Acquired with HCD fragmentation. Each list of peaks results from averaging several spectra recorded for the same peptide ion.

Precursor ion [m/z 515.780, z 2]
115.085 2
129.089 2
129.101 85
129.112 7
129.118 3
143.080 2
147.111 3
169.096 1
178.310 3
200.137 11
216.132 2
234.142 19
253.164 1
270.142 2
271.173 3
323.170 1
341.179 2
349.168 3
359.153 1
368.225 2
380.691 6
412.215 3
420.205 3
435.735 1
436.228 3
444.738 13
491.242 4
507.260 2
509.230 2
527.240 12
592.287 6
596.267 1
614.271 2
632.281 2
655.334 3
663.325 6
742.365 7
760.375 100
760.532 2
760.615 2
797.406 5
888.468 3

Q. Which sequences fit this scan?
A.
1. AAKPATAADSK: 99%

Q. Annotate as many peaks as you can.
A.
147.111  y1
234.142  y2
349.168  y3
420.205  y4
491.242  y5
592.287  y6
663.325  y7
760.375  y8
380.691  y8^2+
888.468  y9
444.738  y9^2+
143.080  b2
271.173  b3
368.225  b4
797.406  b9
129.101  y1-H2O
216.132  y2-H2O
742.365  y8-H2O
435.735  y9-H2O^2+
436.228  y9-NH3^2+
253.164  b3-H2O
115.085  a2
507.260  prec-NH3^2+
169.096  internal-PA
200.137  internal-AK
270.142  internal-PAT
341.179  internal-PATA
359.153  internal-TAAD
412.215  internal-PATAA
527.240  internal-PATAAD